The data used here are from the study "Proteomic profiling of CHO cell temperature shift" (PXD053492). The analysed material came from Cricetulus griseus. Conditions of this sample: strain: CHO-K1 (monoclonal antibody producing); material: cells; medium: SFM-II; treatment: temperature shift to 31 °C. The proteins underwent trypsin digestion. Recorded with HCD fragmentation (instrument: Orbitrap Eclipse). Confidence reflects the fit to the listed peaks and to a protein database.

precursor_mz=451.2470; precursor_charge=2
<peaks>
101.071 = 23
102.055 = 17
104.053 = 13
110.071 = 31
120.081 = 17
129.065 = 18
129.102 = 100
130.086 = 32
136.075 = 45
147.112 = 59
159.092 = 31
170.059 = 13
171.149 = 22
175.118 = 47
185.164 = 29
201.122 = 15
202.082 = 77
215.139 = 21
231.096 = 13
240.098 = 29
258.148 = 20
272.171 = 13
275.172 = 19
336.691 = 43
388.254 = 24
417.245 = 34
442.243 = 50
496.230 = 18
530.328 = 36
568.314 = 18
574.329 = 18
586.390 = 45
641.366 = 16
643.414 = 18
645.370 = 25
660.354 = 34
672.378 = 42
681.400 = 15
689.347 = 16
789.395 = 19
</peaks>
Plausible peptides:
  QQAWIQK, probability 0.99
Modifications: none
Calculated mass: 900.4818 Da
Mass error: -2.6 ppm
Bond coverage: 5 of 6
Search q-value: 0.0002
Protein match: Cell growth-regulating nucleolar protein (Lyar, G3GWE6)
Residues: 74-80
Organism: Cricetulus griseus
Neutral mass: 900.479 Da
Annotated peaks:
101.071  a1
129.102  y1-H2O
130.086  y1-NH3
147.112  y1
159.092  imm(W)
240.098  b2-NH3
275.172  y2
388.254  y3
442.243  precursor-H2O++
496.230  b4-H2O
574.329  y4
645.370  y5